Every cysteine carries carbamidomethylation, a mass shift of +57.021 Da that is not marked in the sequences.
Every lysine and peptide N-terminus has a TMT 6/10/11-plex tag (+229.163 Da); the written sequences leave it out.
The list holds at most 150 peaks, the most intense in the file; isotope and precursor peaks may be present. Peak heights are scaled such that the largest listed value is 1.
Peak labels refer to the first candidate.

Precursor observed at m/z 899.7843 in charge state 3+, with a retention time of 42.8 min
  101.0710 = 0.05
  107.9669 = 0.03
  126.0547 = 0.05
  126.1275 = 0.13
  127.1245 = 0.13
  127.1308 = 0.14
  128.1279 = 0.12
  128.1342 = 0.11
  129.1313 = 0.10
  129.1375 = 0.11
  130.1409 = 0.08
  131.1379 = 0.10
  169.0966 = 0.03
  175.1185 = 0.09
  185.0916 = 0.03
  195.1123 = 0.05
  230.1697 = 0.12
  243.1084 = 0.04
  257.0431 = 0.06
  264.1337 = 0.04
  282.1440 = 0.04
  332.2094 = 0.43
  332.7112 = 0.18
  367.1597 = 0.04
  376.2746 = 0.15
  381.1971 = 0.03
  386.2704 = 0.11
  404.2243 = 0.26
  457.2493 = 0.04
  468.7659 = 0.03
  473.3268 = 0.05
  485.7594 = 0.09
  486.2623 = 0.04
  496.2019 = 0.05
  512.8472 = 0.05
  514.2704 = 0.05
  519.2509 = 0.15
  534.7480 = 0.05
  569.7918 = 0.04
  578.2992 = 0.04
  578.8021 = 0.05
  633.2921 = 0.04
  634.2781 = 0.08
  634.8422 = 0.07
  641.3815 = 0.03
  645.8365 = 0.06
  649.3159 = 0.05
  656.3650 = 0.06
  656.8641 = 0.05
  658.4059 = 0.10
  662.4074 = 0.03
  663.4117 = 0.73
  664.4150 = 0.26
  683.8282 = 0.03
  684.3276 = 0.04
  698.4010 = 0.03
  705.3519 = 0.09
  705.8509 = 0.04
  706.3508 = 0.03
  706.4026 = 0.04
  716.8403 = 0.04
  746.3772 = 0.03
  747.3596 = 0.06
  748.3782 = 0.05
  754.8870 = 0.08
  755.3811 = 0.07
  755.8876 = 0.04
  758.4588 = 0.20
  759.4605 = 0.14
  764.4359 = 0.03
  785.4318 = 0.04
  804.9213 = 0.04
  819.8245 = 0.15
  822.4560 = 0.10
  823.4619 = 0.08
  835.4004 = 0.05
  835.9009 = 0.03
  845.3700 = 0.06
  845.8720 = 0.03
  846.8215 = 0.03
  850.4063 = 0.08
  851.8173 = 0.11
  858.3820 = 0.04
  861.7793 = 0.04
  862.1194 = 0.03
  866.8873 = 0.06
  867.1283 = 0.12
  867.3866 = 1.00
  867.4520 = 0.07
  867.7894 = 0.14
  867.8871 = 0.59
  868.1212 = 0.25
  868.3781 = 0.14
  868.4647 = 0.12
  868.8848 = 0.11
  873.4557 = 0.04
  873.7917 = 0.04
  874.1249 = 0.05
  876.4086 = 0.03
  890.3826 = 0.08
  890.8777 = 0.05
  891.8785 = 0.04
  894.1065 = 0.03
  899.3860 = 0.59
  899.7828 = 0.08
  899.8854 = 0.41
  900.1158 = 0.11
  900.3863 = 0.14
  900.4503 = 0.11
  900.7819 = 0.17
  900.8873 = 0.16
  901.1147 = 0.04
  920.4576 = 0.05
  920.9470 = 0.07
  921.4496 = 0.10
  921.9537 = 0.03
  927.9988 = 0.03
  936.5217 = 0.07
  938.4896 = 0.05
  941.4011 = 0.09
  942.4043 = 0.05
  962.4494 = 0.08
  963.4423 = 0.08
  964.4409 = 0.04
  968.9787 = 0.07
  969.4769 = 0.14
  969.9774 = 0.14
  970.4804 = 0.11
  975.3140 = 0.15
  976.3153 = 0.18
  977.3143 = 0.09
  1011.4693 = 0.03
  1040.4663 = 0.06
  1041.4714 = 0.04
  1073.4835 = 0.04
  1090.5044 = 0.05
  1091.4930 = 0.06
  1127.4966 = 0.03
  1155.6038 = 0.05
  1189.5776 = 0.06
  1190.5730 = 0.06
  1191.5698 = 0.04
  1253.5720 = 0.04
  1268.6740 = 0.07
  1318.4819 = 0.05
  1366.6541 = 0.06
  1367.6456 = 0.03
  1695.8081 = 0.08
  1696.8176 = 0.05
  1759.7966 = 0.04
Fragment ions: y(1) +R 175.1185, y(4) +SAA 404.2243, y(5) +D 519.2509, y(6) +N 633.2921, y(7) +I 746.3772, y(9) +SE 962.4494, y(10) +Q 1090.5044, y(11) +V 1189.5776, y(17)++ 920.4576, y(18)++ +P 968.9787, b(1) +R 386.2704, b(4)++ +PPT(ph) 381.1971, b(10)++ 705.3519, b(11)++ +V 754.8870, y(10)-NH3 1073.4835, b(4)-H3PO4 663.4117, b(4)-H3PO4++ 332.2094, b(10)-H3PO4++ 656.3650, p-H3PO4+++ 867.1283, p-NH3+++ 894.1065, p+++ 899.7828, int(PPPVEE) 649.3159, imm Q 101.0710, whole tag 230.1697, reporter 126.1275, reporter 127.1245, reporter 127.1308, reporter 128.1279, reporter 128.1342, reporter 129.1313, reporter 129.1375, reporter 130.1409, reporter 131.1379, b(4)-H3PO4++ iso1 332.7112, b(10)-H3PO4++ iso1 656.8641, b(4)-H3PO4 iso1 664.4150, b(10)++ iso1 705.8509, b(10)++ iso2 706.3508, p+++ iso1 900.1158, p+++ iso2 900.4503, p+++ iso3 900.7819, y(18)++ iso1 969.4769, y(18)++ iso2 969.9774, y(18)++ iso3 970.4804, y(11) iso1 1190.5730, y(11) iso2 1191.5698
Call: RPPT(ph)PPPVEEVVQSEINDSAAR, secure
Modified residues: phosphorylation on T4; Molecular formula: C110[13C]4H187N31[15N]O41P; Precursor mass error: -2.3 ppm; Explained intensity: 37%; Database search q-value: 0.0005; Measured neutral mass: 2696.331 Da

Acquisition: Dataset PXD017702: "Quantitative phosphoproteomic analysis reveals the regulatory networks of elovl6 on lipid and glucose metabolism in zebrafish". The sample was prepared from Danio rerio. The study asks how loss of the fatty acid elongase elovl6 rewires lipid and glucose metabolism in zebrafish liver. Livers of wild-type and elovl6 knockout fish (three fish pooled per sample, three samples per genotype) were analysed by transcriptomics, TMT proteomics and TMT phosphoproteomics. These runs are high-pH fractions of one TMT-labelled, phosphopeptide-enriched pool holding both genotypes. Proteins were subjected to digestion with trypsin. Run on Q Exactive Plus, fragmented with HCD.